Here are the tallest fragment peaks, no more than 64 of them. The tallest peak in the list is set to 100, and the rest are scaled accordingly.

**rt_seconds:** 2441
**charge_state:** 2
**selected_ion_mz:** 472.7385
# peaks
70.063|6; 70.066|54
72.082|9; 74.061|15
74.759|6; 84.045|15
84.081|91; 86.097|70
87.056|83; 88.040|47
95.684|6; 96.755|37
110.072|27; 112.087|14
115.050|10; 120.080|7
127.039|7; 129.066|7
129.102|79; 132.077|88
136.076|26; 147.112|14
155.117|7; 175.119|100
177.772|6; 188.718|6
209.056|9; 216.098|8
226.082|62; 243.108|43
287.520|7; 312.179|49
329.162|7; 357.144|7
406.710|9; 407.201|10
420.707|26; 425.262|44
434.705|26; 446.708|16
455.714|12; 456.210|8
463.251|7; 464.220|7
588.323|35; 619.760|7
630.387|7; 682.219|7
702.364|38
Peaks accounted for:
m/z 175.119: y1 +R
m/z 312.179: y2 +H
m/z 425.262: y3 +L
m/z 588.323: y4 +Y
m/z 702.364: y5 +N
m/z 243.108: b2 +NQ
m/z 407.201: y6-NH3²⁺
m/z 226.082: b2-NH3
m/z 87.056: a1
m/z 464.220: precursor-NH3²⁺
m/z 84.045: imm. Q-NH3
m/z 86.097: imm. L/I
m/z 110.072: imm. H
m/z 112.087: imm. R-NH3
m/z 136.076: imm. Y
Rank 1: NQNYLHR (confidence 0.99)
Error: +0.0 ppm
Bond coverage: 5 of 6
Observed mass: 943.462 Da
Residues whose order the peaks leave open: N1-Q2

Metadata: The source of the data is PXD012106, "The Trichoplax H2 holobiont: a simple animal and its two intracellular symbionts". Organism: Trichoplax sp. H2. Conditions of this sample: material: whole animals. Enzymatic digestion was performed using trypsin. Instrument: Q Exactive, HCD.